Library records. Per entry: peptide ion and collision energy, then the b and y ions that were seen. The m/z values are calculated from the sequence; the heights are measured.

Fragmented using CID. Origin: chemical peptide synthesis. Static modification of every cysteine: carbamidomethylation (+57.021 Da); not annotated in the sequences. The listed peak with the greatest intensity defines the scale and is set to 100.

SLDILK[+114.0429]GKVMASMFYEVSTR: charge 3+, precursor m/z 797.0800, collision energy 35
276.167; 11% "y(2)" / 296.158; 1% "y(5)²⁺" / 316.150; 22% "b(3)" / 363.199; 27% "y(3)" / 377.690; 2% "y(6)²⁺" / 392.732; 5% "b(6)²⁺" / 421.243; 2% "b(7)²⁺" / 429.234; 11% "b(4)"
451.224; 10% "y(7)²⁺" / 462.267; 22% "y(4)" / 485.290; 15% "b(8)²⁺" / 516.745; 6% "y(8)²⁺" / 534.824; 19% "b(9)²⁺" / 542.318; 18% "b(5)" / 560.261; 6% "y(9)²⁺" / 591.310; 49% "y(5)"
595.779; 13% "y(10)²⁺" / 600.344; 21% "b(10)²⁺" / 635.863; 29% "b(11)²⁺" / 661.299; 20% "y(11)²⁺" / 679.379; 18% "b(12)²⁺" / 710.834; 23% "y(12)²⁺" / 744.899; 62% "b(13)²⁺" / 754.373; 100% "y(6)"
774.881; 92% "y(13)²⁺" / 784.456; 42% "b(6)" / 803.392; 15% "y(14)²⁺" / 818.433; 64% "b(14)²⁺" / 841.478; 6% "b(7)" / 899.965; 38% "b(15)²⁺" / 901.441; 87% "y(7)" / 924.461; 16% "y(15)²⁺"
964.486; 39% "b(16)²⁺" / 969.573; 15% "b(8)" / 981.003; 19% "y(16)²⁺" / 1014.021; 45% "b(17)²⁺" / 1032.482; 21% "y(8)" / 1037.545; 62% "y(17)²⁺" / 1057.537; 53% "b(18)²⁺" / 1068.641; 17% "b(9)"
1095.058; 25% "y(18)²⁺" / 1108.061; 17% "b(19)²⁺" / 1119.514; 34% "y(9)" / 1151.600; 3% "y(19)²⁺" / 1190.551; 14% "y(10)" / 1199.682; 4% "b(10)" / 1270.719; 2% "b(11)" / 1321.592; 12% "y(11)"
1357.751; 5% "b(12)" / 1420.660; 4% "y(12)" / 1605.776; 3% "y(14)"

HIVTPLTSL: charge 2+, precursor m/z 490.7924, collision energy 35
219.134; 56% "y(2)" / 320.182; 27% "y(3)" / 350.219; 2% "b(3)" / 381.729; 21% "b(7)²⁺" / 425.245; 40% "b(8)²⁺" / 433.266; 4% "y(4)" / 451.266; 23% "b(4)" / 530.318; 23% "y(5)"
631.366; 4% "y(6)" / 661.403; 52% "b(6)" / 762.451; 100% "b(7)" / 849.483; 23% "b(8)"

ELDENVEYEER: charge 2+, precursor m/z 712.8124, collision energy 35
243.134; 3% "b(2)" / 304.162; 15% "y(2)" / 358.161; 2% "b(3)" / 363.159; 1% "y(5)²⁺" / 433.204; 29% "y(3)" / 469.714; 6% "y(7)²⁺" / 487.203; 4% "b(4)" / 591.749; 5% "y(9)²⁺"
596.267; 55% "y(4)" / 601.246; 4% "b(5)" / 648.291; 2% "y(10)²⁺" / 700.315; 16% "b(6)" / 725.310; 100% "y(5)" / 824.378; 29% "y(6)" / 829.357; 7% "b(7)" / 938.421; 27% "y(7)"
992.421; 6% "b(8)" / 1067.464; 8% "y(8)" / 1121.463; 5% "b(9)" / 1182.491; 19% "y(9)" / 1250.506; 3% "b(10)"

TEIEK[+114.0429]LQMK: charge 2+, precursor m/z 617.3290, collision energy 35
231.098; 29% "b(2)" / 260.152; 3% "y(4)²⁺" / 278.153; 14% "y(2)" / 344.182; 9% "b(3)" / 358.185; 2% "b(5)²⁺" / 406.212; 17% "y(3)" / 445.742; 3% "y(6)²⁺" / 473.224; 8% "b(4)"
502.284; 100% "y(7)²⁺" / 519.296; 30% "y(4)" / 566.805; 4% "y(8)²⁺" / 715.362; 14% "b(5)" / 761.434; 34% "y(5)" / 828.446; 20% "b(6)" / 890.476; 51% "y(6)" / 956.505; 17% "b(7)"
1003.560; 46% "y(7)" / 1087.545; 15% "b(8)"

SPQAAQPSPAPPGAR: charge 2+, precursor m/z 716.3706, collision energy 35
313.151; 1% "b(3)" / 384.188; 6% "b(4)" / 400.230; 2% "y(4)" / 455.225; 14% "b(5)" / 497.283; 21% "y(5)" / 583.283; 40% "b(6)" / 624.328; 5% "y(13)²⁺" / 665.373; 9% "y(7)"
672.855; 2% "y(14)²⁺" / 680.336; 2% "b(7)" / 752.405; 4% "y(8)" / 767.368; 3% "b(8)" / 849.458; 100% "y(9)" / 935.458; 12% "b(10)" / 977.516; 18% "y(10)" / 1032.511; 1% "b(11)"
1048.553; 9% "y(11)" / 1119.591; 5% "y(12)" / 1257.622; 1% "b(14)"

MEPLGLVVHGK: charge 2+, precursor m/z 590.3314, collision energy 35
261.090; 7% "b(2)" / 341.193; 2% "y(3)" / 440.262; 4% "y(4)" / 460.290; 100% "y(9)²⁺" / 471.227; 2% "b(4)" / 524.811; 2% "y(10)²⁺" / 528.249; 2% "b(5)" / 539.330; 5% "y(5)"
641.333; 3% "b(6)" / 652.414; 3% "y(6)" / 709.436; 12% "y(7)" / 740.401; 2% "b(7)" / 822.520; 2% "y(8)" / 839.470; 2% "b(8)" / 919.572; 33% "y(9)" / 976.528; 3% "b(9)"

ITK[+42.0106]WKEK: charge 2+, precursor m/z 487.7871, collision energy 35
147.113; 6% "y(1)" / 215.139; 18% "b(2)" / 276.155; 13% "y(2)" / 350.213; 1% "b(5)²⁺" / 380.721; 49% "y(5)²⁺" / 385.245; 11% "b(3)" / 404.250; 12% "y(3)" / 414.734; 1% "b(6)²⁺"
431.245; 86% "y(6)²⁺" / 571.324; 10% "b(4)" / 590.330; 58% "y(4)" / 699.419; 5% "b(5)" / 760.435; 100% "y(5)" / 828.461; 31% "b(6)" / 861.483; 36% "y(6)"

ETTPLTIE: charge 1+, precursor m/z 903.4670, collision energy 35
362.192; 2% "y(3)" / 542.282; 6% "b(5)" / 572.329; 100% "y(5)" / 643.330; 16% "b(6)" / 673.377; 13% "y(6)" / 756.414; 43% "b(7)"

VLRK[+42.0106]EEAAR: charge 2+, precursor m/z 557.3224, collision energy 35
175.119; 23% "y(1)" / 213.160; 6% "b(2)" / 246.156; 5% "y(2)" / 270.187; 4% "b(4)²⁺" / 288.143; 1% "y(5)²⁺" / 317.193; 55% "y(3)" / 334.708; 1% "b(5)²⁺" / 369.261; 16% "b(3)"
373.196; 67% "y(6)²⁺" / 399.229; 5% "b(6)²⁺" / 434.748; 8% "b(7)²⁺" / 446.236; 25% "y(4)" / 451.246; 14% "y(7)²⁺" / 470.267; 11% "b(8)²⁺" / 507.788; 11% "y(8)²⁺" / 539.366; 100% "b(4)"
575.278; 9% "y(5)" / 668.409; 29% "b(5)" / 745.384; 30% "y(6)" / 797.452; 47% "b(6)" / 868.489; 14% "b(7)" / 901.485; 4% "y(7)" / 939.526; 62% "b(8)"

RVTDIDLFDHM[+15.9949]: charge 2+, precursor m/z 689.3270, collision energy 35
397.163; 40% "y(6)²⁺" / 472.251; 60% "b(4)" / 538.275; 40% "b(9)²⁺" / 606.804; 60% "b(10)²⁺" / 700.362; 60% "b(6)" / 813.446; 20% "b(7)" / 906.403; 40% "y(7)" / 960.515; 40% "b(8)"
1075.542; 100% "b(9)"

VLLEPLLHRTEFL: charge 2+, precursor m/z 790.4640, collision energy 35
279.170; 3% "y(2)" / 326.244; 6% "b(3)" / 455.286; 8% "b(4)" / 458.287; 2% "b(8)²⁺" / 509.261; 1% "y(4)" / 514.798; 1% "y(8)²⁺" / 536.337; 3% "b(9)²⁺" / 552.339; 2% "b(5)"
563.324; 39% "y(9)²⁺" / 586.861; 7% "b(10)²⁺" / 627.846; 7% "y(10)²⁺" / 651.382; 45% "b(11)²⁺" / 665.362; 24% "y(5)" / 684.388; 39% "y(11)²⁺" / 724.917; 43% "b(12)²⁺" / 740.930; 16% "y(12)²⁺"
778.507; 8% "b(7)" / 802.421; 30% "y(6)" / 915.505; 25% "y(7)" / 1028.589; 4% "y(8)" / 1071.667; 8% "b(9)" / 1125.641; 100% "y(9)" / 1172.715; 2% "b(10)" / 1254.684; 10% "y(10)"
1301.758; 2% "b(11)" / 1367.768; 7% "y(11)"

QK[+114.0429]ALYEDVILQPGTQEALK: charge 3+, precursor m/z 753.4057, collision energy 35
331.234; 1% "y(3)" / 422.232; 17% "y(8)²⁺" / 442.241; 1% "b(3)" / 460.277; 2% "y(4)" / 481.733; 1% "b(7)²⁺" / 486.261; 4% "y(9)²⁺" / 531.267; 14% "b(8)²⁺" / 542.803; 2% "y(10)²⁺"
555.325; 1% "b(4)" / 587.809; 25% "b(9)²⁺" / 588.335; 17% "y(5)" / 599.346; 2% "y(11)²⁺" / 644.351; 38% "b(10)²⁺" / 689.383; 2% "y(6)" / 708.380; 78% "b(11)²⁺" / 718.388; 2% "b(5)"
746.404; 2% "y(7)" / 785.417; 2% "b(13)²⁺" / 835.941; 1% "b(14)²⁺" / 843.457; 100% "y(8)" / 847.431; 2% "b(6)" / 899.970; 1% "b(15)²⁺" / 944.507; 1% "y(17)²⁺" / 962.458; 2% "b(7)"
964.492; 1% "b(16)²⁺" / 971.516; 16% "y(9)" / 1000.010; 2% "b(17)²⁺" / 1056.552; 9% "b(18)²⁺" / 1061.526; 7% "b(8)" / 1084.600; 7% "y(10)" / 1174.610; 9% "b(9)" / 1287.694; 2% "b(10)"
1415.753; 3% "b(11)"

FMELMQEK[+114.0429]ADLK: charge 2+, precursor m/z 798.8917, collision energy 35
260.197; 23% "y(2)" / 279.116; 15% "b(2)" / 375.224; 21% "y(3)" / 408.159; 33% "b(3)" / 409.224; 4% "y(6)²⁺" / 446.261; 29% "y(4)" / 473.254; 2% "y(7)²⁺" / 521.243; 29% "b(4)"
538.774; 15% "y(8)²⁺" / 576.265; 12% "b(8)²⁺" / 595.316; 10% "y(9)²⁺" / 611.783; 3% "b(9)²⁺" / 652.283; 19% "b(5)" / 659.837; 39% "y(10)²⁺" / 669.297; 8% "b(10)²⁺" / 688.399; 51% "y(5)"
725.357; 16% "y(11)²⁺" / 725.839; 4% "b(11)²⁺" / 780.342; 43% "b(6)" / 817.441; 54% "y(6)" / 909.384; 23% "b(7)" / 945.500; 89% "y(7)" / 1076.541; 100% "y(8)" / 1151.522; 23% "b(8)"
1189.625; 44% "y(9)" / 1222.559; 20% "b(9)" / 1318.667; 27% "y(10)" / 1337.586; 41% "b(10)" / 1449.708; 3% "y(11)" / 1450.671; 27% "b(11)"

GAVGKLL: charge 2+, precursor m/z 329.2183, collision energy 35
129.066; 27% "b(2)" / 132.102; 5% "y(1)" / 228.134; 30% "b(3)" / 245.186; 1% "y(2)" / 265.189; 81% "y(5)²⁺" / 285.156; 3% "b(4)" / 300.708; 3% "y(6)²⁺" / 373.281; 3% "y(3)"
413.251; 2% "b(5)" / 430.302; 91% "y(4)" / 526.335; 12% "b(6)" / 529.371; 100% "y(5)"